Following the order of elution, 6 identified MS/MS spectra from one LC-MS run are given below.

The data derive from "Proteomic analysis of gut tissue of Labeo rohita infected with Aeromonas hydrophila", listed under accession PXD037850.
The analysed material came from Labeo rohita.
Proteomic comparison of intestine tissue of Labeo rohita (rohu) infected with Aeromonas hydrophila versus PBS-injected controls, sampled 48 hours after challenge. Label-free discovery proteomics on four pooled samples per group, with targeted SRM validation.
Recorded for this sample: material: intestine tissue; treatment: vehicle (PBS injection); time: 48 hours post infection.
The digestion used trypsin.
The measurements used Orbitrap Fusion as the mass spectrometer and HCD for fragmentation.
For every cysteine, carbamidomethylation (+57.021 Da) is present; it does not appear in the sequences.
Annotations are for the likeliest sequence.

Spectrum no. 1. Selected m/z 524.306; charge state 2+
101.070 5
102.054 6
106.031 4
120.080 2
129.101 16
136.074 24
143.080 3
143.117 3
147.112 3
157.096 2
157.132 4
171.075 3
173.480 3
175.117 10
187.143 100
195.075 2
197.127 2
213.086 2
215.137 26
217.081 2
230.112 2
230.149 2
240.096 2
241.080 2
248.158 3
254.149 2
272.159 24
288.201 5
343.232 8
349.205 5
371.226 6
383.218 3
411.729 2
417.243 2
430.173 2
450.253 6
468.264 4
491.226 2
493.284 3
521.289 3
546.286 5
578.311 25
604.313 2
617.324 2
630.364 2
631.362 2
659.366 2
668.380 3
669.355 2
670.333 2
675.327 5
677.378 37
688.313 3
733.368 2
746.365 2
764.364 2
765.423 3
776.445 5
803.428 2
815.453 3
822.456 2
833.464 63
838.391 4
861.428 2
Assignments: y1 +K (147.112), y2 +T (248.158), y3 +T (349.205), y4 +T (450.253), y5 +A (521.289), y6 +G (578.311), y7 +V (677.378), y8 +V (776.445), y9 +G (833.464), b2 +TL (215.137), b3 +G (272.159), b4 +V (371.226), y1-18 (129.101), y2-18 (230.149), y7-18 (659.366), y9-18 (815.453), b2-18 (197.127), b3-18 (254.149), a2 (187.143), a4 (343.232), internal GV (157.096), internal GAT (230.112)
Possible sequences:
#1 TLGVVGATTTK (0.99)
Formula: C45H82N12O16; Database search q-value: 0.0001; From protein: Transforming growth factor-beta-induced protein ig-h3 (ROHU_014466, A0A498NUS4); Order taken from the database: T1-L2
Probable co-eluting peptide: TLSEAEIER (2+, m/z 524.27): y1 (175.117), y3 (417.243), y4 (546.286), y5 (617.324), y6 (746.365)

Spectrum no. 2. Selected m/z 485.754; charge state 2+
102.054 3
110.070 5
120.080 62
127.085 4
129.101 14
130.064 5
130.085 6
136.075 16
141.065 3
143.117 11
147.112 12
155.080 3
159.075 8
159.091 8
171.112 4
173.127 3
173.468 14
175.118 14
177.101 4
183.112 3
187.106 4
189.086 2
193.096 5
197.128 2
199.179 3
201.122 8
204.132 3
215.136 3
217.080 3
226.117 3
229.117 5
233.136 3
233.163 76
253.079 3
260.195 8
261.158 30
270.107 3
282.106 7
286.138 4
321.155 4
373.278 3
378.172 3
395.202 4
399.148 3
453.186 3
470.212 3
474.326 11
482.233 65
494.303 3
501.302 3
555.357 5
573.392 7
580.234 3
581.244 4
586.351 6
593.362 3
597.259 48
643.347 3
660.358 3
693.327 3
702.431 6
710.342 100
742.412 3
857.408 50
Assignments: y1 +R (175.118), y3 +GY (395.202), y4 +S (482.233), y5 +D (597.259), y6 +L (710.342), y7 +F (857.408), b2 +IF (261.158), y2-17 (321.155), y3-17 (378.172), y5-17 (580.234), a2 (233.163), internal LD-28 (201.122), internal LD (229.117), imm(F) (120.080), imm(Y) (136.075)
Possible sequences:
#1 IFLDSGYR (0.99)
Formula: C45H67N11O13; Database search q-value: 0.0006; Order taken from the database: G6-Y7

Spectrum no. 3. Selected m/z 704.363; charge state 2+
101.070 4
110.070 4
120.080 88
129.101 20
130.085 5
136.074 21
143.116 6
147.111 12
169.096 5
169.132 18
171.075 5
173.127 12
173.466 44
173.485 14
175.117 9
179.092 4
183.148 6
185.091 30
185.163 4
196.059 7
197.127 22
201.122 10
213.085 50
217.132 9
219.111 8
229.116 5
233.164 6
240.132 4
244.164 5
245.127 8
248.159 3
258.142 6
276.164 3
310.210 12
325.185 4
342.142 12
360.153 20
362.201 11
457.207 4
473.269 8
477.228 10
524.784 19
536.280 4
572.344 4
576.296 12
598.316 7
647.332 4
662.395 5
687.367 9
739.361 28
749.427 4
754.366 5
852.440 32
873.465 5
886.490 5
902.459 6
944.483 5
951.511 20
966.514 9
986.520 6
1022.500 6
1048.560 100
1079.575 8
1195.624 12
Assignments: y1 +K (147.111), y3 +SQ (362.201), y4 +D (477.228), y5 +V (576.296), y6 +Y (739.361), y7 +I (852.440), y8 +V (951.511), y9 +P (1048.560), y9^2 (524.784), y10 +F (1195.624), y10^2 (598.316), b2 +DP (213.085), b3 +F (360.153), b4 +P (457.207), y1-18 (129.101), y1-17 (130.085), y2-17 (258.142), b3-18 (342.142), a2 (185.091), internal PV-28 (169.132), internal PV (197.127), internal PF-28 (217.132), internal PF (245.127), internal PVI (310.210), internal PVIY (473.269), internal PVIYV (572.344), internal PVIYVD (687.367), imm(Q) (101.070), imm(F) (120.080), imm(Y) (136.074)
Possible sequences:
#1 DPFPVIYVDSQK (0.99)
Formula: C66H98N14O20; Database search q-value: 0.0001; Order taken from the database: D1-P2, S10-Q11

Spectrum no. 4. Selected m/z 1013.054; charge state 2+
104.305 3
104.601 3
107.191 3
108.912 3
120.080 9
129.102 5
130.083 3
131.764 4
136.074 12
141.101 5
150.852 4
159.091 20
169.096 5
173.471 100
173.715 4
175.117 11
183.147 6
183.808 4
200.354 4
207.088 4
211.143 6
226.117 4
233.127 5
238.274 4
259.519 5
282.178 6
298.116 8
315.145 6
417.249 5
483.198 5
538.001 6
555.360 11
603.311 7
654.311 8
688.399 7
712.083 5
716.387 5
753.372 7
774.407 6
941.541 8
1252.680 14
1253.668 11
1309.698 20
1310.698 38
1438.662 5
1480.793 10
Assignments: y1 +R (175.117), y5 (555.360), y9 (941.541), y12 +PVD (1252.680), y13 +G (1309.698), b2 +AP (169.096), b3 +L (282.178), b6 +YTG (603.311), b7 +I (716.387), a2 (141.101), a7 (688.399), imm(Y) (136.074)
Possible sequences:
#1 APLYTGIGPVDESGIPVAIR (0.90)
Formula: C92H149N23O28; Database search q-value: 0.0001; From protein: Sorbin and SH3 domain-containing protein 2 (H4Q32_020789, A0ABQ8M1J5); Order taken from the database: A1-P2, Y4-G6, P9-D11, E12-I15, P16-I19

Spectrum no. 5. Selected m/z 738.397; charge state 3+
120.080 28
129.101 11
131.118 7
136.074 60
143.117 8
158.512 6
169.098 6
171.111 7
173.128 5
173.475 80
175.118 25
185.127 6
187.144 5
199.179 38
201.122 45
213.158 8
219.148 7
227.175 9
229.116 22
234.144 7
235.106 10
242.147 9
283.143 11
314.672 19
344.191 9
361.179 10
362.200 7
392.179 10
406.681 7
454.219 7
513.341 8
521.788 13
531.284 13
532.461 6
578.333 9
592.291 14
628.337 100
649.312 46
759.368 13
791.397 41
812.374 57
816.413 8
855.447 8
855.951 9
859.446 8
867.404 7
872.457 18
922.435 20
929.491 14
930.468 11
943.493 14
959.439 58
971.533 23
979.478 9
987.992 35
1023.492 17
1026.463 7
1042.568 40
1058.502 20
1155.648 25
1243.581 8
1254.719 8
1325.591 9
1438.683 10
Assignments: y2 +SK (234.144), y3 +Q (362.200), y5 +TE (592.291), y6 +G (649.312), y7 +Y (812.374), y8 +F (959.439), y9 +V (1058.502), b2 +II (227.175), b7 (759.368), b8 +L (872.457), b9 +V (971.533), b10 +A (1042.568), b10^2 (521.788), b11 +L (1155.648), b11^2 (578.333), b12 +V (1254.719), y1-18 (129.101), y3-18 (344.191), b8-17 (855.447), a2 (199.179), internal VA-28 (143.117), internal VA (171.111), internal IS-28 (173.128), internal AL (185.127), internal IS (201.122), internal LV (213.158), imm(F) (120.080), imm(Y) (136.074)
Possible sequences:
#1 IISSDKDLVALVFYGTEQSK (0.99)
Formula: C100H161N23O33; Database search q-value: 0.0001; Order taken from the database: S3-D7, T16-E17, S19-K20
Probable co-eluting peptide: DLYANTVLSGGTTMYPGIADR (3+, m/z 739.03): y1 (175.118), b2 (229.116), y3 (361.179), b3 (392.179), y5 (531.284), y6 (628.337), y7 (791.397), y8 (922.435), y14 (1438.683)

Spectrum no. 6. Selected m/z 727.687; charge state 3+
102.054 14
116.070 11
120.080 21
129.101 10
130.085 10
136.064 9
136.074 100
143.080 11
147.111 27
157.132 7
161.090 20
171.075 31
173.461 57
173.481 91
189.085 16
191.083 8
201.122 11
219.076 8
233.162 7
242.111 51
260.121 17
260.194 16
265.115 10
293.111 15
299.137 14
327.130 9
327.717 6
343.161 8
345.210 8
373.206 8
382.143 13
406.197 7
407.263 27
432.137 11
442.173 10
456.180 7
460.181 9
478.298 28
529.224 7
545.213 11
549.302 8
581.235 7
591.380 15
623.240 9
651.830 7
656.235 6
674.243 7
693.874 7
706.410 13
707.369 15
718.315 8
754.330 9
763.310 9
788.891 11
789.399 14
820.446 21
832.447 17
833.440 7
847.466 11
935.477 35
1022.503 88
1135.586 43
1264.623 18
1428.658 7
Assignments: y1 +K (147.111), y2 +I (260.194), y3 +F (407.263), y4 +A (478.298), y5 +L (591.380), y6 +D (706.410), y7 +N (820.446), y8 +D (935.477), y9 +S (1022.503), y10 +L (1135.586), y11 +E (1264.623), b2 +ST (189.085), b3 +A (260.121), b4 +I (373.206), b7 +SMY (754.330), y1-18 (129.101), y1-17 (130.085), b2-18 (171.075), b3-18 (242.111), a2 (161.090), a4 (345.210), internal SM-28 (191.083), internal IS (201.122), internal SM (219.076), internal YE-28 (265.115), internal YE (293.111), internal YY-28 (299.137), internal YY (327.130), imm(E) (102.054), imm(F) (120.080), imm(Y) (136.074)
Possible sequences:
#1 STAISMYYELSDNDLAFIK (0.99)
Formula: C98H149N21O33S; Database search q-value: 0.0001; Order taken from the database: S1-T2, S5-Y7